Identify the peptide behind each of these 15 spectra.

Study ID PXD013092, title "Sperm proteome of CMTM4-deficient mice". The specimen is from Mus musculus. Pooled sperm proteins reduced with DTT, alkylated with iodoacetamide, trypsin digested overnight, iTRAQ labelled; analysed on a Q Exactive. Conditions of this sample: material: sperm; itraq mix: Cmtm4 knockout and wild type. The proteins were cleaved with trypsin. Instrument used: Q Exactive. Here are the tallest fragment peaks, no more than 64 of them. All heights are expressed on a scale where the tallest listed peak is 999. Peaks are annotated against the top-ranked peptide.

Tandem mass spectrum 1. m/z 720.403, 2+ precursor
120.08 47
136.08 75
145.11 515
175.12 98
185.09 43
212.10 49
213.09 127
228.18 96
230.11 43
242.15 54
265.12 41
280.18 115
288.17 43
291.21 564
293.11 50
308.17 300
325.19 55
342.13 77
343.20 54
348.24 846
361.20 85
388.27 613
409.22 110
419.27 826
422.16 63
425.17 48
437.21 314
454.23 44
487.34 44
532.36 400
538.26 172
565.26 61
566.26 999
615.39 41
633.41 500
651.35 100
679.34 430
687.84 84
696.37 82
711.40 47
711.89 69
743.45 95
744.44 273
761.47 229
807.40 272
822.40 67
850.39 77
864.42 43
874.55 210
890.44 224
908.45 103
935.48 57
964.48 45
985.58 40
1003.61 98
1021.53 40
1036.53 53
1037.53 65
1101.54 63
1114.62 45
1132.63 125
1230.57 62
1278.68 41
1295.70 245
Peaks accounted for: 291.21 -> y1; 348.24 -> y2; 419.27 -> y3; 532.36 -> y4; 633.41 -> y5; 761.47 -> y6; 874.55 -> y7; 1132.63 -> y9; 308.17 -> b1; 437.21 -> b2; 566.26 -> b3; 679.34 -> b4; 807.40 -> b5; 908.45 -> b6; 1021.53 -> b7; 615.39 -> y5-18; 743.45 -> y6-18; 744.44 -> y6-17; 985.58 -> y8-18; 1114.62 -> y9-18; 890.44 -> b6-18; 280.18 -> a1; 409.22 -> a2; 538.26 -> a3; 651.35 -> a4; 711.40 -> prec-18^2; 711.89 -> prec-17^2; 212.10 -> internal-QT-18; 230.11 -> internal-QT; 242.15 -> internal-LQ; 325.19 -> internal-LQT-18; 343.20 -> internal-LQT; 136.08 -> imm Y; 145.11 -> whole tag
Suggested sequence: (itraq4)-YEELQTLAGK(itraq4) [0.99]

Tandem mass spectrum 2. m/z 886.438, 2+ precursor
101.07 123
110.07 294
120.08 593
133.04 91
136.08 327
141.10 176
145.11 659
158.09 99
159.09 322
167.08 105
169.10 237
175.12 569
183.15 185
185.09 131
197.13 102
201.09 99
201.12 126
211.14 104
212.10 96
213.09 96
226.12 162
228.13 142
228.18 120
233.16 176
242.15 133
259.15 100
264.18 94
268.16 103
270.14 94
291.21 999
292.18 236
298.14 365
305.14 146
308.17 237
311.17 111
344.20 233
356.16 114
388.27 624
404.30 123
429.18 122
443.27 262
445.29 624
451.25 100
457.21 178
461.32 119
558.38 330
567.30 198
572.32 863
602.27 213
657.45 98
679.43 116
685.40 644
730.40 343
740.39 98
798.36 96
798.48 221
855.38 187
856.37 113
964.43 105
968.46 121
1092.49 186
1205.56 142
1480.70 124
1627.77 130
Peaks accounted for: 175.12 -> y1; 730.40 -> y6; 1092.49 -> y9; 1205.56 -> y10; 1480.70 -> y12; 292.18 -> b1; 567.30 -> b3; 158.09 -> y1-17; 264.18 -> a1; 101.07 -> imm Q; 120.08 -> imm F; 133.04 -> imm C(cam); 159.09 -> imm W; 145.11 -> whole tag
Suggested sequence: (itraq4)-FFQLC(cam)SDNVWGVR [0.90]

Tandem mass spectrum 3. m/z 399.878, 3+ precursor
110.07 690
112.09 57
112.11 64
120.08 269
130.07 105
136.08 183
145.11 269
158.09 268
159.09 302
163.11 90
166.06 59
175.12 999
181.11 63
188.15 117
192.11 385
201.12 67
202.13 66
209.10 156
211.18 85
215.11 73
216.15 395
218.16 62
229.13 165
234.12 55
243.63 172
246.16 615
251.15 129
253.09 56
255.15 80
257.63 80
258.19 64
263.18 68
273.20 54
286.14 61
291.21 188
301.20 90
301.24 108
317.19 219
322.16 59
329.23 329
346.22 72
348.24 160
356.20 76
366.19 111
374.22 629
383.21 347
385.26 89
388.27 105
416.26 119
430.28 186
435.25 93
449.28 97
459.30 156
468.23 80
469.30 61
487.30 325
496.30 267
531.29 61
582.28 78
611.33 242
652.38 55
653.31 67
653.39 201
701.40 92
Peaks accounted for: 175.12 -> y1; 246.16 -> y2; 317.19 -> y3; 430.28 -> y4; 216.15 -> b1; 468.23 -> b3; 582.28 -> b4; 158.09 -> y1-17; 229.13 -> y2-17; 188.15 -> a1; 110.07 -> imm H; 112.09 -> imm R-17; 159.09 -> imm W; 145.11 -> whole tag
Suggested sequence: (itraq4)-AHDNWLAAR [0.99]

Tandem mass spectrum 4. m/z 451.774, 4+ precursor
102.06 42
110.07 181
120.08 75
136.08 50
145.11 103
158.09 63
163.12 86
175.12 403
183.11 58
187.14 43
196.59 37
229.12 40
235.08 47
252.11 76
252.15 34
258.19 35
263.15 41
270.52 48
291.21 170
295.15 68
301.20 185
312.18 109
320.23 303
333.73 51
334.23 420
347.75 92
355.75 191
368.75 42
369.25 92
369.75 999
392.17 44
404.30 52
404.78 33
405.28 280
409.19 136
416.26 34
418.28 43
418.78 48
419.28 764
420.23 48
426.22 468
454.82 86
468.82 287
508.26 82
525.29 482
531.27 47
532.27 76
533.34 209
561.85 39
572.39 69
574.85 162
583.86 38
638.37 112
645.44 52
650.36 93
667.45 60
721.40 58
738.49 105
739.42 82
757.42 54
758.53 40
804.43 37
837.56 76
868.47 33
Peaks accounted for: 175.12 -> y1; 312.18 -> y2; 426.22 -> y3; 525.29 -> y4; 263.15 -> y4^2; 638.37 -> y5; 739.42 -> y6; 868.47 -> y7; 667.45 -> b3; 334.23 -> b3^2; 738.49 -> b4; 369.75 -> b4^2; 837.56 -> b5; 419.28 -> b5^2; 468.82 -> b6^2; 533.34 -> b7^2; 583.86 -> b8^2; 158.09 -> y1-17; 295.15 -> y2-17; 409.19 -> y3-17; 508.26 -> y4-17; 574.85 -> b8-18^2; 229.12 -> internal-VE; 252.11 -> internal-NH; 102.06 -> imm E; 110.07 -> imm H; 145.11 -> whole tag
Suggested sequence: (itraq4)-K(itraq4)LHAVVETLVNHR [0.99]

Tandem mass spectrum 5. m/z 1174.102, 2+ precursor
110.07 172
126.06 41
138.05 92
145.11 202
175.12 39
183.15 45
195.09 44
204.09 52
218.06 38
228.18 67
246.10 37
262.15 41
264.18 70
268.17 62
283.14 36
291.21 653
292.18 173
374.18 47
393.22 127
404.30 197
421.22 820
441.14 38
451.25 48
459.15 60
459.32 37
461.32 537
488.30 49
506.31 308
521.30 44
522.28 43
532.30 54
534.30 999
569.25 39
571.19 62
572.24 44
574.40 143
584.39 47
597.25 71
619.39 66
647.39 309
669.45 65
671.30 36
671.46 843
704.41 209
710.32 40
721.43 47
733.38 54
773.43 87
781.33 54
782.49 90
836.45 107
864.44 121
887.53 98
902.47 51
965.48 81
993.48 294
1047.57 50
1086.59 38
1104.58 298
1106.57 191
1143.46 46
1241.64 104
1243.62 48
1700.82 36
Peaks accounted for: 291.21 -> y1; 404.30 -> y2; 461.32 -> y3; 574.40 -> y4; 671.46 -> y5; 887.53 -> y7; 1047.57 -> y8; 1104.58 -> y9; 1241.64 -> y10; 1700.82 -> y14; 292.18 -> b1; 421.22 -> b2; 534.30 -> b3; 647.39 -> b4; 704.41 -> b5; 864.44 -> b6; 993.48 -> b7; 1106.57 -> b8; 1243.62 -> b9; 782.49 -> y6-18; 733.38 -> y12-18^2; 264.18 -> a1; 393.22 -> a2; 506.31 -> a3; 619.39 -> a4; 836.45 -> a6; 965.48 -> a7; 195.09 -> internal-HG; 218.06 -> internal-GC(cam); 268.17 -> internal-PLG; 110.07 -> imm H; 145.11 -> whole tag
Suggested sequence: (itraq4)-FELLGC(cam)ELHGC(cam)SEPLGLK(itraq4) [0.99]

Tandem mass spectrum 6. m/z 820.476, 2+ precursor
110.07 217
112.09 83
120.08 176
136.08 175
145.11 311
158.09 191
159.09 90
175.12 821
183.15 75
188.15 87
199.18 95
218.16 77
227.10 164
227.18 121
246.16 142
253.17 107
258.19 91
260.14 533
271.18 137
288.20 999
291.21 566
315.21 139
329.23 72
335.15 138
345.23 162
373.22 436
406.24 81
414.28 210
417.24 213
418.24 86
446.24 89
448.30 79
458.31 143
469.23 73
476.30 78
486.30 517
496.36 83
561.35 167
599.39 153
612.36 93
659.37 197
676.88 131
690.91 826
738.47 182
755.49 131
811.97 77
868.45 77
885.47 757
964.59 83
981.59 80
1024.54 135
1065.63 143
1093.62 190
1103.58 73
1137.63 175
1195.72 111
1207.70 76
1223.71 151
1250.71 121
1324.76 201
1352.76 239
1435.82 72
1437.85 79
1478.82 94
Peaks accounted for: 175.12 -> y1; 288.20 -> y2; 417.24 -> y3; 659.37 -> y5; 885.47 -> y7; 690.91 -> y11^2; 260.14 -> b1; 373.22 -> b2; 486.30 -> b3; 599.39 -> b4; 755.49 -> b5; 981.59 -> b7; 1223.71 -> b9; 612.36 -> b9^2; 1352.76 -> b10; 676.88 -> b10^2; 158.09 -> y1-17; 271.18 -> y2-17; 868.45 -> y7-17; 1024.54 -> y8-17; 1137.63 -> y9-17; 1250.71 -> y10-17; 738.47 -> b5-17; 345.23 -> a2; 458.31 -> a3; 1195.72 -> a9; 1324.76 -> a10; 811.97 -> prec-17^2; 199.18 -> internal-IL-28; 227.10 -> internal-PE; 227.18 -> internal-IL; 469.23 -> internal-PELE; 496.36 -> internal-ILLR; 112.09 -> imm R-17; 145.11 -> whole tag
Suggested sequence: (itraq4)-DILLRPELEELR [0.99]

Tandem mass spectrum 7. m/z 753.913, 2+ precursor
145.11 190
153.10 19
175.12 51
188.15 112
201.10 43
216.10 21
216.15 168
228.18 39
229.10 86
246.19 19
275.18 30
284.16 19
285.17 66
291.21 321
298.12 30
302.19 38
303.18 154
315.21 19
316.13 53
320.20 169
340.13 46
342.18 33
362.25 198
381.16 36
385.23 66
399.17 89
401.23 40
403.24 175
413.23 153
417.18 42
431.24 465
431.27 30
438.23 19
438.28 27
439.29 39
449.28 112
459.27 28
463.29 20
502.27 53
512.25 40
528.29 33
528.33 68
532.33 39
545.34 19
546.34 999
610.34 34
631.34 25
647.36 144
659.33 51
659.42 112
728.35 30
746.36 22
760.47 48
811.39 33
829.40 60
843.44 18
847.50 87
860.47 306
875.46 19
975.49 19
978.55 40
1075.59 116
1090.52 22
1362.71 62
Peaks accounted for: 291.21 -> y1; 362.25 -> y2; 449.28 -> y3; 546.34 -> y4; 659.42 -> y5; 760.47 -> y6; 847.50 -> y7; 978.55 -> y8; 1075.59 -> y9; 216.15 -> b1; 303.18 -> b2; 431.24 -> b3; 528.29 -> b4; 659.33 -> b5; 746.36 -> b6; 431.27 -> y3-18; 528.33 -> y4-18; 285.17 -> b2-18; 413.23 -> b3-18; 728.35 -> b6-18; 829.40 -> b7-18; 188.15 -> a1; 275.18 -> a2; 403.24 -> a3; 631.34 -> a5; 201.10 -> internal-PM-28; 216.10 -> internal-SQ; 229.10 -> internal-PM; 298.12 -> internal-PMS-18; 316.13 -> internal-PMS; 417.18 -> internal-PMST; 145.11 -> whole tag
Suggested sequence: (itraq4)-ASQPMSTLPSAK(itraq4) with an M+1 precursor [0.90]

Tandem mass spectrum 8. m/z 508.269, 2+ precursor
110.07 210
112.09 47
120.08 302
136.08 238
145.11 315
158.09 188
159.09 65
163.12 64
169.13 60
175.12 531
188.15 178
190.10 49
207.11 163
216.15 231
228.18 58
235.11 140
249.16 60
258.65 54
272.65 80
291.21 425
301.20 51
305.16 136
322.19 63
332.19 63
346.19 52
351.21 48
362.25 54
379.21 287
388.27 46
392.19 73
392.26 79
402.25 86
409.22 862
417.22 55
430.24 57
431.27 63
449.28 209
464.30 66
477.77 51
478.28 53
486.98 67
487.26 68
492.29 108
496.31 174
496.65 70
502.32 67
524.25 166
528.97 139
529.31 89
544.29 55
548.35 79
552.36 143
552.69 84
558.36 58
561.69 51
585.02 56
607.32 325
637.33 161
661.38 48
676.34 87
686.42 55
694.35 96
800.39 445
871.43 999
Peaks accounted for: 175.12 -> y1; 322.19 -> y2; 409.22 -> y3; 524.25 -> y4; 637.33 -> y5; 800.39 -> y6; 216.15 -> b1; 379.21 -> b2; 492.29 -> b3; 607.32 -> b4; 694.35 -> b5; 158.09 -> y1-17; 305.16 -> y2-17; 392.19 -> y3-17; 676.34 -> b5-18; 188.15 -> a1; 351.21 -> a2; 464.30 -> a3; 207.11 -> internal-SF-28; 235.11 -> internal-SF; 112.09 -> imm R-17; 120.08 -> imm F; 136.08 -> imm Y; 145.11 -> whole tag
Suggested sequence: (itraq4)-AYIDSFR [0.99]

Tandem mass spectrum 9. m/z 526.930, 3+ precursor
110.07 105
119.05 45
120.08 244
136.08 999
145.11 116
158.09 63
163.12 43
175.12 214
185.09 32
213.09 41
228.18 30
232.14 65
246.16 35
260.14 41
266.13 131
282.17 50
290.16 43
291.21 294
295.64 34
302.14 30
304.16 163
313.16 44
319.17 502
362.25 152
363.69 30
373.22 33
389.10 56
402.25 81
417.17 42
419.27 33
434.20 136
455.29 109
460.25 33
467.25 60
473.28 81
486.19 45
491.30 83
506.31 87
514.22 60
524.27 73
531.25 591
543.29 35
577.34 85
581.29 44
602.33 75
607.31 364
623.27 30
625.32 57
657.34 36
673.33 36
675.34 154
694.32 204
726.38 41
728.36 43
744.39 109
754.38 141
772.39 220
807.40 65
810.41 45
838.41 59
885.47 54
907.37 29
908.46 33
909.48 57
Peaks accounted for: 175.12 -> y1; 319.17 -> y3; 434.20 -> y4; 531.25 -> y5; 266.13 -> y5^2; 694.32 -> y6; 807.40 -> y7; 282.17 -> b1; 467.25 -> b3; 524.27 -> b4; 625.32 -> b5; 313.16 -> b5^2; 772.39 -> b6; 885.47 -> b7; 158.09 -> y1-17; 302.14 -> y3-17; 417.17 -> y4-17; 514.22 -> y5-17; 607.31 -> b5-18; 304.16 -> b5-18^2; 754.38 -> b6-18; 744.39 -> a6; 185.09 -> internal-PD-28; 213.09 -> internal-PD; 110.07 -> imm H; 120.08 -> imm F; 136.08 -> imm Y; 145.11 -> whole tag
Suggested sequence: (itraq4)-HGQGTFIYPDGSR [0.99]

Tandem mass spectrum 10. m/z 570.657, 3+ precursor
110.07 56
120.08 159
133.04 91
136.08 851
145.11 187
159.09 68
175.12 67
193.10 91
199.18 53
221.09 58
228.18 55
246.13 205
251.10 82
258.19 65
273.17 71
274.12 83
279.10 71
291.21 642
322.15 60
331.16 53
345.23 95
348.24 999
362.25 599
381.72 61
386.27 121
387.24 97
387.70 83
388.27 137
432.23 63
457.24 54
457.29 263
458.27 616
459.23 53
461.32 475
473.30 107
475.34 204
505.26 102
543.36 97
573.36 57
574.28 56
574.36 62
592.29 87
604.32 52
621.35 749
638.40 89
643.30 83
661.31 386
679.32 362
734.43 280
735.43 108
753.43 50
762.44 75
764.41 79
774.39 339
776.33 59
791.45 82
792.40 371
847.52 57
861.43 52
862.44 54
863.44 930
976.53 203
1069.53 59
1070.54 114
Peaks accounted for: 291.21 -> y1; 348.24 -> y2; 461.32 -> y3; 621.35 -> y4; 734.43 -> y5; 847.52 -> y6; 345.23 -> b2; 505.26 -> b3; 592.29 -> b4; 679.32 -> b5; 792.40 -> b6; 863.44 -> b7; 976.53 -> b8; 604.32 -> y4-17; 574.28 -> b4-18; 661.31 -> b5-18; 774.39 -> b6-18; 764.41 -> a6; 246.13 -> internal-IC(cam)-28; 274.12 -> internal-IC(cam); 133.04 -> imm C(cam); 145.11 -> whole tag
Suggested sequence: (itraq4)-SIC(cam)SSLALIC(cam)IGK(itraq4) [0.99]

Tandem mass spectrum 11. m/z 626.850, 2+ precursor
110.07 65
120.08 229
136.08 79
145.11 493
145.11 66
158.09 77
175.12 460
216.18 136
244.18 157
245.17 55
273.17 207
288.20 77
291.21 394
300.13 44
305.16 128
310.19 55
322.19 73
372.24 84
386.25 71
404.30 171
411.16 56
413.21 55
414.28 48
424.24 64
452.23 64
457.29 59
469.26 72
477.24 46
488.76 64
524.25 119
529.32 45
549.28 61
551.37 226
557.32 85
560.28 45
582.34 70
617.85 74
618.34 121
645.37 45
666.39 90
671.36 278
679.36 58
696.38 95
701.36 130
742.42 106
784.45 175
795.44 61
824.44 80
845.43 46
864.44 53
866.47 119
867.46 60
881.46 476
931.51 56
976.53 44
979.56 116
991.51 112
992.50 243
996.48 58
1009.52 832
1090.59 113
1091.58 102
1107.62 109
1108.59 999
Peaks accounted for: 175.12 -> y1; 322.19 -> y2; 469.26 -> y3; 582.34 -> y4; 696.38 -> y5; 824.44 -> y6; 881.46 -> y7; 1009.52 -> y8; 244.18 -> b1; 372.24 -> b2; 557.32 -> b4; 671.36 -> b5; 784.45 -> b6; 931.51 -> b7; 158.09 -> y1-17; 305.16 -> y2-17; 452.23 -> y3-17; 679.36 -> y5-17; 864.44 -> y7-17; 992.50 -> y8-17; 216.18 -> a1; 529.32 -> a4; 618.34 -> prec-17^2; 300.13 -> internal-GQN; 413.21 -> internal-GQNL; 120.08 -> imm F; 145.11 -> whole tag
Suggested sequence: (itraq4)-VQGQNLFFR [0.99]

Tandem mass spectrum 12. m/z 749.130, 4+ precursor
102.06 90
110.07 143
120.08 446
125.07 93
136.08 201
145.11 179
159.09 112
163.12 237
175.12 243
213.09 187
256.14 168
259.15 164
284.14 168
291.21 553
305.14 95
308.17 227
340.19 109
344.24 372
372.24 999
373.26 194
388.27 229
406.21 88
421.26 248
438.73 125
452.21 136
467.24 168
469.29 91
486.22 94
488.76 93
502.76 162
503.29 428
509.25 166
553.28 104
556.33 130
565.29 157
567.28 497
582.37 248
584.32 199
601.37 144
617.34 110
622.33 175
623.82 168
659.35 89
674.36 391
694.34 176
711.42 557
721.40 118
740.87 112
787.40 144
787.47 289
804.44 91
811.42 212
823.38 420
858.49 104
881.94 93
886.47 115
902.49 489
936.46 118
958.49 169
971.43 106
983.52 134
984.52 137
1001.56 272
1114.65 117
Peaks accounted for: 291.21 -> y1; 503.29 -> y3; 617.34 -> y4; 674.36 -> y5; 811.42 -> y6; 406.21 -> y6^2; 958.49 -> y7; 881.94 -> y14^2; 259.15 -> b2; 372.24 -> b3; 469.29 -> b4; 582.37 -> b5; 711.42 -> b6; 858.49 -> b7; 984.52 -> b9-18; 344.24 -> a3; 213.09 -> internal-PD; 256.14 -> internal-PW-28; 284.14 -> internal-PW; 340.19 -> internal-PLE; 102.06 -> imm E; 110.07 -> imm H; 120.08 -> imm F; 136.08 -> imm Y; 159.09 -> imm W; 145.11 -> whole tag
Suggested sequence: (itraq4)-GGIPLEFGSQTPWTTGYVFHGNPDK(itraq4) [0.99]

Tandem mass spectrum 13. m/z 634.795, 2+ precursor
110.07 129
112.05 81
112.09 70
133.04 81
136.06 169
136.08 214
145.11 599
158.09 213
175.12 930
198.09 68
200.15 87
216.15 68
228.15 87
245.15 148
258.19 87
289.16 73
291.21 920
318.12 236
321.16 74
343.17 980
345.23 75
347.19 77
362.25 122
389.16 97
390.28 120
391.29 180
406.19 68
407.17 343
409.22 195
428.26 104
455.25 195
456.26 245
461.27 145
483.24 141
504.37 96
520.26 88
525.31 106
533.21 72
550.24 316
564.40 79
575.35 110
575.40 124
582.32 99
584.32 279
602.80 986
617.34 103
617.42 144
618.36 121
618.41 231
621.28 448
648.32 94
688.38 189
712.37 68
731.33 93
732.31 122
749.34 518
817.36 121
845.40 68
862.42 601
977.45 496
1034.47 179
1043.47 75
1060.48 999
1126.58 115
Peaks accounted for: 175.12 -> y1; 406.19 -> y3; 550.24 -> y5; 621.28 -> y6; 749.34 -> y7; 862.42 -> y8; 977.45 -> y9; 407.17 -> b2; 520.26 -> b3; 648.32 -> b4; 158.09 -> y1-17; 318.12 -> y2-17; 533.21 -> y5-17; 731.33 -> y7-18; 732.31 -> y7-17; 343.17 -> b2-64; 389.16 -> b2-18; 456.26 -> b3-64; 584.32 -> b4-64; 712.37 -> b6-64; 845.40 -> b7-18; 602.80 -> prec-64^2; 112.09 -> imm R-17; 133.04 -> imm C(cam); 145.11 -> whole tag
Suggested sequence: (itraq4)-M(ox)DIQAGSAC(cam)R [0.99]

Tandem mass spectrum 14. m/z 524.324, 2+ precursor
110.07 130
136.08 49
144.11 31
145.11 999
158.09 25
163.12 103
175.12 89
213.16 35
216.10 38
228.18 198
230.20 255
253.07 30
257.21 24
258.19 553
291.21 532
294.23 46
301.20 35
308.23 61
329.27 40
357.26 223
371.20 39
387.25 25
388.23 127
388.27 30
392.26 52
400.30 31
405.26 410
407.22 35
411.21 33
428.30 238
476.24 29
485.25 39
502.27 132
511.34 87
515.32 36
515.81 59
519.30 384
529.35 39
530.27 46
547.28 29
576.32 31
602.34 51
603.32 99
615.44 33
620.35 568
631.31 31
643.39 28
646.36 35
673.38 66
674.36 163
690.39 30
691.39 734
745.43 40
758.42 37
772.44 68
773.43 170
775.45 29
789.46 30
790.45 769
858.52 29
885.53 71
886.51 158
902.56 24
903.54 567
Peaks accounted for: 291.21 -> y1; 405.26 -> y2; 519.30 -> y3; 620.35 -> y4; 691.39 -> y5; 790.45 -> y6; 258.19 -> b1; 357.26 -> b2; 428.30 -> b3; 529.35 -> b4; 643.39 -> b5; 387.25 -> y2-18; 388.23 -> y2-17; 502.27 -> y3-17; 602.34 -> y4-18; 603.32 -> y4-17; 673.38 -> y5-18; 674.36 -> y5-17; 772.44 -> y6-18; 773.43 -> y6-17; 511.34 -> b4-18; 230.20 -> a1; 329.27 -> a2; 400.30 -> a3; 515.32 -> prec-18^2; 515.81 -> prec-17^2; 216.10 -> internal-TN; 145.11 -> whole tag
Suggested sequence: (itraq4)-IVATNNK(itraq4) [0.99]

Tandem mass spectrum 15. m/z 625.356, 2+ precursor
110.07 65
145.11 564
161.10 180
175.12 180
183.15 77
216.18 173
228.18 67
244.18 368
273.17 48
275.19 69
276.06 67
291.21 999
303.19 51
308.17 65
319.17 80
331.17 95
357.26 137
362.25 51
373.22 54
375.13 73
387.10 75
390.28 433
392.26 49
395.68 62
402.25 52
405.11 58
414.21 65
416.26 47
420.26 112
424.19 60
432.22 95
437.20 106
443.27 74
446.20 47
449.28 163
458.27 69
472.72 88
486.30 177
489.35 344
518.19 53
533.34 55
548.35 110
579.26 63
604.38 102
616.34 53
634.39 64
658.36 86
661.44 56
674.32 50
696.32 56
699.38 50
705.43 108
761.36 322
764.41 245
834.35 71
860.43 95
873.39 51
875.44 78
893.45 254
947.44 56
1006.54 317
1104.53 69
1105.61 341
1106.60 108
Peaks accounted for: 291.21 -> y1; 390.28 -> y2; 489.35 -> y3; 604.38 -> y4; 764.41 -> y5; 893.45 -> y6; 1006.54 -> y7; 244.18 -> b1; 357.26 -> b2; 486.30 -> b3; 761.36 -> b5; 860.43 -> b6; 875.44 -> y6-18; 216.18 -> a1; 276.06 -> internal-C(cam)D; 375.13 -> internal-C(cam)DV; 387.10 -> internal-EC(cam)D-18; 405.11 -> internal-EC(cam)D; 518.19 -> internal-IEC(cam)D; 145.11 -> whole tag
Suggested sequence: (itraq4)-VIEC(cam)DVVK(itraq4) [0.99]